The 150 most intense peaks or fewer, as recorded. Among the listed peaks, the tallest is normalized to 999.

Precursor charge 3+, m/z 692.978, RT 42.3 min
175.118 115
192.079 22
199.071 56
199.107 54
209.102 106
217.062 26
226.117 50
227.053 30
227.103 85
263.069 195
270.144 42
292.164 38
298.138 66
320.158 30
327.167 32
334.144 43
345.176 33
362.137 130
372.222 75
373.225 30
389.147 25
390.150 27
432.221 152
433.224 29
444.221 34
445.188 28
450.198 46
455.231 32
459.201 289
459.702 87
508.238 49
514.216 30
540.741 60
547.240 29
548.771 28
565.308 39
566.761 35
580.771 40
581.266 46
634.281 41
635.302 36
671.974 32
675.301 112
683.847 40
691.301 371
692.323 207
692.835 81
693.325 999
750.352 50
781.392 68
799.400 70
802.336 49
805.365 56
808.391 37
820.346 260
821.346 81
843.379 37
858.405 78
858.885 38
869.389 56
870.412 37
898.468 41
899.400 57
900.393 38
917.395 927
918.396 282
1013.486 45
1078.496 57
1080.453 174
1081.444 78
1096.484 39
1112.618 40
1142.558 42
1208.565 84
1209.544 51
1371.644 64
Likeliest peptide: M[Oxidation]DVTDKYKYPEGSDQER (0.99)
PTMs: oxidation on M1; Formula: C87H133N23O34S; Theoretical neutral mass: 2075.9106 Da; Matched intensity: 59%; Bonds covered: 13 of 16; Source protein: Protein-glutamine gamma-glutamyltransferase E (TGM3, Q08188); Residues: 434-450; Protein's organism: Homo sapiens; Order not fixed by the main ion series: M1-D2, T4-D5, Q15-E16
Peaks accounted for: 175.118 -> y1, 199.071 -> b2-CH4SO, 199.107 -> int(PE-CO), 227.103 -> int(PE), 263.069 -> b2, 292.164 -> int(KY), 298.138 -> b3-CH4SO, 327.167 -> int(TDK-H2O), 334.144 -> a3, 345.176 -> int(TDK), 362.137 -> b3, 432.221 -> y3, 433.224 -> y3 13C, 450.198 -> y8-H2O^2, 455.231 -> int(YKY), 459.201 -> y8^2, 459.702 -> y8^2 13C, 508.238 -> int(TDKY), 514.216 -> b5-CH4SO, 540.741 -> y9^2, 547.240 -> y4, 580.771 -> b9^2, 634.281 -> y5, 691.301 -> y6, 750.352 -> y12^2, 802.336 -> y7-H2O, 820.346 -> y7, 821.346 -> y7 13C, 858.405 -> y14^2, 869.389 -> b7, 899.400 -> y8-H2O, 917.395 -> y8, 918.396 -> y8 13C, 1080.453 -> y9, 1208.565 -> y10, 1371.644 -> y11

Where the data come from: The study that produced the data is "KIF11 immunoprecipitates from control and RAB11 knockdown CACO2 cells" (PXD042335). Organism: Homo sapiens. Sample details: strain: Caco2; material: cell lysate immunoprecipitate. The protein sample was treated with trypsin for digestion. Fragmentation was carried out by HCD, with Q Exactive HF as the instrument.